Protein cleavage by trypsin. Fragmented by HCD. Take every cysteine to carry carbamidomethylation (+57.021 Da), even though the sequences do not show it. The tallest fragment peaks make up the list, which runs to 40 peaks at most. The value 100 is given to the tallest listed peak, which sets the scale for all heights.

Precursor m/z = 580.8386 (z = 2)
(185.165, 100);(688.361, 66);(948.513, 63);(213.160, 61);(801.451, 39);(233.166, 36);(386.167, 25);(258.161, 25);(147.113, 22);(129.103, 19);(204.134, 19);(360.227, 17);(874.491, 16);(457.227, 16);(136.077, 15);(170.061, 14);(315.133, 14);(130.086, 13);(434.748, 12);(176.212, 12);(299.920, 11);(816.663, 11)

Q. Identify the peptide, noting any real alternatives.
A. LVFLGEQAVGK 0.99

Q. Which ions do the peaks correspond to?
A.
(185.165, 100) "a(2)+";(688.361, 66) "y(7)+";(948.513, 63) "y(9)+";(213.160, 61) "b(2)+";(801.451, 39) "y(8)+";(233.166, 36) "?";(386.167, 25) "GEQA internal";(258.161, 25) "?";(147.113, 22) "y(1)+";(129.103, 19) "y(1)-H2O+";(204.134, 19) "y(2)+";(360.227, 17) "b(3)+";(874.491, 16) "?";(457.227, 16) "?";(136.077, 15) "?";(170.061, 14) "?";(315.133, 14) "GEQ internal";(130.086, 13) "y(1)-NH3+";(434.748, 12) "?";(176.212, 12) "?";(299.920, 11) "?";(816.663, 11) "?"